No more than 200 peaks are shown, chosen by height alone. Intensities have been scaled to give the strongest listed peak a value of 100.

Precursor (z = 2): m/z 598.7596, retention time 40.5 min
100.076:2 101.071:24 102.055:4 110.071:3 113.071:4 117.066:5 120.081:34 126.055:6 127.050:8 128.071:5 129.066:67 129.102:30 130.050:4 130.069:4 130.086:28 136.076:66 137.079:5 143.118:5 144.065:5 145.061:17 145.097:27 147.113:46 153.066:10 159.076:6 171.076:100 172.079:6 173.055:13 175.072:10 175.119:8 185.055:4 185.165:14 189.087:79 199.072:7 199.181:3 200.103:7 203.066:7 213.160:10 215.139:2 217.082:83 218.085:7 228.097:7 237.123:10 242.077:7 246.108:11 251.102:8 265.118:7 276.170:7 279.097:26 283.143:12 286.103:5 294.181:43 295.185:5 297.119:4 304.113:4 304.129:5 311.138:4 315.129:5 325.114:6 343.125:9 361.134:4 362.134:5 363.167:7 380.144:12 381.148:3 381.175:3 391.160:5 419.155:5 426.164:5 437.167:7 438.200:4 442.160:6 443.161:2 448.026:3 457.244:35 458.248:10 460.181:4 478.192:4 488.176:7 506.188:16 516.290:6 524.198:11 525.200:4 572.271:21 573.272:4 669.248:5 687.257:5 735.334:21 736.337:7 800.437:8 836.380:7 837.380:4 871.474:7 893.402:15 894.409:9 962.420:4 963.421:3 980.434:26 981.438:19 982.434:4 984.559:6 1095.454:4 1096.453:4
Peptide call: TDSGTYDYFK
Match confidence: 99%
PTMs: none | Calculated monoisotopic mass: 1195.5033 Da | From protein: Phosphate-binding protein (Synpcc7942_2444, Q31KE5) | Protein positions: 175-184 | Species: Synechococcus elongatus | Precursor neutral mass: 1195.505 Da
Fragment annotation: int. SG-CO at 117.066; F immonium at 120.081; int. SG-H2O at 127.050; y1-H2O at 129.102; y1-NH3 at 130.086; Y immonium at 136.076; Y immonium M+1 at 137.079; int. SG at 145.061; y1 at 147.113; int. GT at 159.076; int. DS-CO at 175.072; int. DS-H2O at 185.055; a2 at 189.087; b2-H2O at 199.072; int. DS at 203.066; b2 at 217.082; b2 M+1 at 218.085; int. SGT-H2O at 228.097; int. TY-CO at 237.123; int. SGT at 246.108; int. YD-CO at 251.102; int. TY at 265.118; y2-H2O at 276.170; int. YD at 279.097; int. YF-CO at 283.143; b3-H2O at 286.103; y2 at 294.181; y2 M+1 at 295.185; b3 at 304.113; int. YF at 311.138; b4-H2O at 343.125; b4 at 361.134; int. TYD-H2O at 362.134; int. TYD at 380.144; int. TYD M+1 at 381.148; int. DYF at 426.164; int. GTYD at 437.167; y7-H2O(2+) at 438.200; int. YDY at 442.160; int. YDY M+1 at 443.161; y3 at 457.244; y3 M+1 at 458.248; y4 at 572.271; y4 M+1 at 573.272; y5 at 735.334; y5 M+1 at 736.337; y6 at 836.380; y6 M+1 at 837.380; y7 at 893.402; y7 M+1 at 894.409; y8-H2O at 962.420; y8-H2O M+1 at 963.421; y8 at 980.434; y8 M+1 at 981.438; y8 M+2 at 982.434; y9 at 1095.454; y9 M+1 at 1096.453

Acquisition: Origin (species): Synechococcus elongatus PCC 7942 = FACHB-805. Isolated thylakoid membranes digested in-solution with trypsin (Rapigest, ammonium bicarbonate), C18 StageTip desalting; nanoLC-MS/MS on a Q Exactive in data-dependent top-10 mode; label-free quantification in Progenesis QI. Conditions of this sample: strain: PCC 7942; material: isolated thylakoid membranes; genotype: wild type; medium: BG11; treatment: growth light (40 µmol photons m-2 s-1); time: 14 days. Protease used: trypsin. Run on Q Exactive.